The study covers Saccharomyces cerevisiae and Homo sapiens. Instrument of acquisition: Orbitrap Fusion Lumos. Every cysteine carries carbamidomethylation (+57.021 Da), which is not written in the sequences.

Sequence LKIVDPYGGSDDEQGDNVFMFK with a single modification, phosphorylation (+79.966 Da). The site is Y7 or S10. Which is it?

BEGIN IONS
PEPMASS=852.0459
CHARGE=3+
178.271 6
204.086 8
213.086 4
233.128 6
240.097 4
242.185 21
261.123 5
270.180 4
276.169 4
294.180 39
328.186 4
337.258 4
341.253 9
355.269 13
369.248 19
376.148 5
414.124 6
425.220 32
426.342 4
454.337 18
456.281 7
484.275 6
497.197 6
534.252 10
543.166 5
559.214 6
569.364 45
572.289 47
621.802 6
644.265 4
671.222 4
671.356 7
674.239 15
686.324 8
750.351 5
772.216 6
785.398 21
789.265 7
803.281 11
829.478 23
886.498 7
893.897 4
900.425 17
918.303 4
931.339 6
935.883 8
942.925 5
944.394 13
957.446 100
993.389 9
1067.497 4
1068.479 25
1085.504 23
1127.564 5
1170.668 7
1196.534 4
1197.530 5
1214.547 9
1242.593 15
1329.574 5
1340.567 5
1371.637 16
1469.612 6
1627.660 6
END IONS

With the modification at S10, the peptide reads LKIVDPYGGS(+79.97)DDEQGDNVFMFK. The ion evidence from b(7) at 829.478 and b(8) at 886.498 matches a modified S10 and not a modification on Y7.

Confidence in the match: 99%
Assignments: internal DP (213.086); internal PY-28 (233.128); b(2) (242.185); internal PY (261.123); y(2)-18 (276.169); y(2) (294.180); internal IVD (328.186); b(3)-18 (337.258); internal KIV (341.253); b(3) (355.269); internal DPY (376.148); y(3) (425.220); a(4) (426.342); b(4) (454.337); internal KIVD (456.281); y(9)-18^2 (534.252); b(5) (569.364); y(4) (572.289); b(12)-98^2 (621.802); y(5) (671.356); b(13)-98^2 (686.324); b(14)-98^2 (750.351); y(6) (785.398); b(7) (829.478); b(8) (886.498); y(7) (900.425); b(18)-98^2 (942.925); y(17)-98^2 (944.394); y(8) (957.446); y(17)^2 (993.389); y(9)-18 (1067.497); y(9)-17 (1068.479); y(9) (1085.504); b(11)-98 (1127.564); y(10)-18 (1196.534); y(10)-17 (1197.530); y(10) (1214.547); b(12)-98 (1242.593); y(11) (1329.574); b(12) (1340.567); b(13)-98 (1371.637); b(13) (1469.612); y(15)-98 (1627.660)